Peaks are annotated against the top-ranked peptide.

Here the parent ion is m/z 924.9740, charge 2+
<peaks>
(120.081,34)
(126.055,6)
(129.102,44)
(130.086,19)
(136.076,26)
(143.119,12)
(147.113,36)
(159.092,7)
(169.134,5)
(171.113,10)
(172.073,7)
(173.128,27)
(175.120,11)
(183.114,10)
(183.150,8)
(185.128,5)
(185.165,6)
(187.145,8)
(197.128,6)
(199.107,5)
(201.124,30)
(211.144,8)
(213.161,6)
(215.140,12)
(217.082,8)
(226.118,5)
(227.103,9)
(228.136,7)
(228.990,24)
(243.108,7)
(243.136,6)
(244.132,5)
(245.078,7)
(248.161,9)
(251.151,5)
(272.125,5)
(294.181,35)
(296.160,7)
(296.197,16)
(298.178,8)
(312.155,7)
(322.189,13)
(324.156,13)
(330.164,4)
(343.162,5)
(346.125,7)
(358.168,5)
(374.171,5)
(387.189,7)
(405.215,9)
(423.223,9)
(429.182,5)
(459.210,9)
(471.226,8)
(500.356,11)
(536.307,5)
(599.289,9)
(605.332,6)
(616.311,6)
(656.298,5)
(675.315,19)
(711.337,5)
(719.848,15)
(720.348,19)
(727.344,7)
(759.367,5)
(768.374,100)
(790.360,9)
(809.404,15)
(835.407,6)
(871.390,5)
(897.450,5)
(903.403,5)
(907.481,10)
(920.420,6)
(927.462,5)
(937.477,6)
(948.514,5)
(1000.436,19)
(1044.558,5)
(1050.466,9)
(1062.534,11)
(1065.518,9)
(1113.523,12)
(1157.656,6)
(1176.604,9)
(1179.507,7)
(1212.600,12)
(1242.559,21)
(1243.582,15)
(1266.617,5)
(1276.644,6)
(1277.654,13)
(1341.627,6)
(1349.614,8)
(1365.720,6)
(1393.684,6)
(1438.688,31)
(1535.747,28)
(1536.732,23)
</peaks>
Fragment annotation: {"y1": 147.113, "y2": 294.181, "y3": 423.223, "y4": 536.307, "y7": 809.404, "y8": 937.477, "y9": 1065.518, "y10": 1212.600, "y11": 1341.627, "y12": 1438.688, "y12^2+": 719.848, "y13": 1535.747, "y13^2+": 768.374, "b2": 201.124, "y1-H2O": 129.102, "y1-NH3": 130.086, "y3-H2O": 405.215, "y12-NH3^2+": 711.337, "y13-H2O^2+": 759.367, "b2-H2O": 183.114, "b3-H2O": 296.197, "a2": 173.128, "SLP internal": 298.178, "SEI-H2O internal": 312.155, "PPE internal": 324.156, "SEI internal": 330.164, "PEF internal": 374.171, "GSEI internal": 387.189, "SEIE internal": 459.210, "PPEF internal": 471.226, "PPEFQQ internal": 727.344, "imm. F": 120.081, "y12^2+ 13C": 720.348}
Candidate: ISLPPEFQQGSEIEFK
Confidence: 0.99
Modifications: none
Calculated monoisotopic mass: 1847.9305 Da
Error: +1.6 ppm
Cleavages seen: 12 of 15
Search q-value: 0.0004

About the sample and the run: Protease: trypsin. The mass spectrometer used was Orbitrap Exploris 480, with HCD as the fragmentation method.